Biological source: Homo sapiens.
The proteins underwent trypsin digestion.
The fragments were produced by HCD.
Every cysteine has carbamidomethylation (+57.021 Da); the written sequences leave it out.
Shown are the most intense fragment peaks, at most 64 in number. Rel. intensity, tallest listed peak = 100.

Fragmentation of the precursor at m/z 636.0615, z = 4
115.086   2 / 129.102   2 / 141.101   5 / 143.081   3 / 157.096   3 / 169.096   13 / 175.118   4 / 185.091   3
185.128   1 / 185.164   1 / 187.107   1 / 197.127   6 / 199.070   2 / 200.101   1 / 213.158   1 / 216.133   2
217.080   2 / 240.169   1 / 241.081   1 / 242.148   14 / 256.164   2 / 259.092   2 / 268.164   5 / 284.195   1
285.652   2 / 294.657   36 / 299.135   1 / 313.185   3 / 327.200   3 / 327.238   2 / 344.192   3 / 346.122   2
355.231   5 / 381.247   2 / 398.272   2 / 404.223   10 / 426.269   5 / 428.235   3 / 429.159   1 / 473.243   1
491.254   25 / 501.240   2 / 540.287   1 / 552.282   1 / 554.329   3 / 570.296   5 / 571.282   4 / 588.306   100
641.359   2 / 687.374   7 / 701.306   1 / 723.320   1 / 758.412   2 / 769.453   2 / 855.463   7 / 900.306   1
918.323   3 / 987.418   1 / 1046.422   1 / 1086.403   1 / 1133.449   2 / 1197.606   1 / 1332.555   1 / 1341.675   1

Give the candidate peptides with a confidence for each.
AAVLAQSKPSDEGSSEEPAVPSGTAR
Chance of being right: 99%

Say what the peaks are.
mz,ion
588.306,y(6)
294.657,y(6)^2
491.254,y(5)
242.148,b(3)
169.096,internal PA
404.223,y(4)
855.463,y(9)
687.374,y(7)
197.127,internal VP
268.164,internal PAV
570.296,y(6)-H2O
141.101,internal PA-CO
355.231,b(4)
426.269,b(5)
175.118,y(1)
571.282,y(6)-NH3
313.185,internal LAQ
428.235,y(9)^2
143.081,b(2)
344.192,y(7)^2
185.091,internal PS
554.329,b(6)
157.096,internal PS-CO
758.412,y(8)
641.359,b(7)
769.453,b(8)
327.238,a(4)
398.272,a(5)
115.086,a(2)
217.080,internal SE
259.092,internal EE
216.133,internal SK
346.122,internal SEE
285.652,y(6)-H2O^2
199.070,internal SE-H2O
473.243,y(5)-H2O
241.081,internal EE-H2O
185.164,internal VL-CO
429.159,internal PSDE
284.195,internal AVL
213.158,internal VL
200.101,internal AQ
1197.606,b(12)
185.128,internal LA

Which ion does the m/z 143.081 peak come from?
m/z 143.081: b(2), the first 2 residues (AA), charge 1+.

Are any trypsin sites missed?
None.

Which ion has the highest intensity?
m/z 588.306 represents y(6), namely the last 6 residues (PSGTAR), charge 1+.